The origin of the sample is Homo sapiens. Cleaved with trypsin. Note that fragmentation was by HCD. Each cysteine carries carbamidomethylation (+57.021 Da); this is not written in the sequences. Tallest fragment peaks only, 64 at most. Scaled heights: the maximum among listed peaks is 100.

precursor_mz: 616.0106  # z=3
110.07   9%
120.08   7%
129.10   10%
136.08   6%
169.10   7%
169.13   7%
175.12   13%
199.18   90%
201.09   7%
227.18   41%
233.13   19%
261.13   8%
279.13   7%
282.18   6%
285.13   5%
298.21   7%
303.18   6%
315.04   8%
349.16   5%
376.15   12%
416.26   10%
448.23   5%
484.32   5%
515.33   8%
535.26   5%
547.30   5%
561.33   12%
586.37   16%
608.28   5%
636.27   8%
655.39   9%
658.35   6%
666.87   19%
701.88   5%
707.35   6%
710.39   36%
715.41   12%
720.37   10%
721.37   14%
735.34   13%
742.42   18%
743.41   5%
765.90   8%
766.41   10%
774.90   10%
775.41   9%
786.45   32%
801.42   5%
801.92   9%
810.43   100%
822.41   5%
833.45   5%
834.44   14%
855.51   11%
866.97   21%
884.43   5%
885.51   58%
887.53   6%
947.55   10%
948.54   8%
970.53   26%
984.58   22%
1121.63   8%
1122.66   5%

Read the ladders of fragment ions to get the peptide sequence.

The neutral mass is 1845.010 Da for the 3+ precursor at m/z 616.0106.

y-ion series, C-terminus onward, starting at 19.018 (water plus a proton):
y1 175.12: +156.10 = R
y2 303.18: +128.06 = Q
y3 416.26: +113.08 = L/I
y4 515.33: +99.07 = V
y5 586.37: +71.04 = A
y6 715.41: +129.04 = E
y7 786.45: +71.04 = A
y8 885.51: +99.06 = V
y9 984.58: +99.07 = V
y10 1121.63: +137.05 = H
Last y ion to MH+: 724.39 = a stretch that the mass alone does not identify

In the b series, reading runs from the N-terminus and begins at a proton (1.007):
b2 227.18: +226.17 = a mass that would fit L/I + L/I
b3 298.21: +71.03 = A

From b 298.21, y 1121.63 and the neutral mass: 427.18 = a stretch that the mass alone does not identify

That gives <226.17>A<427.18>HVVAEAVLQR; these steps do not settle the rest. Any L could be I.

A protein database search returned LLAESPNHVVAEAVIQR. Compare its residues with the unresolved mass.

226.17 Da is LL, whose residues add up to 226.168.
427.18 Da is ESPN, whose residues add up to 427.170.
Total: 1845.011 Da calculated, 1845.010 Da from the precursor.

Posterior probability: 99%
Fragment assignments: imm. H at 110.07, y1 at 175.12, a2 at 199.18, internal-AE at 201.09, b2 at 227.18, b3 at 298.21, y2 at 303.18, internal-PNH at 349.16, y3 at 416.26, internal-PNHV at 448.23, y4 at 515.33, internal-PNHVV at 547.30, y10++ at 561.33, y5 at 586.37, y12-NH3++ at 658.35, y12++ at 666.87, y13-NH3++ at 701.88, y13++ at 710.39, y6 at 715.41, y14-H2O++ at 765.90, y14-H2O++ iso1 at 766.41, y14++ at 774.90, y7 at 786.45, y15-H2O++ at 801.42, y15-H2O++ iso1 at 801.92, y15++ at 810.43, y16++ at 866.97, y8 at 885.51, y9 at 984.58, y10 at 1121.63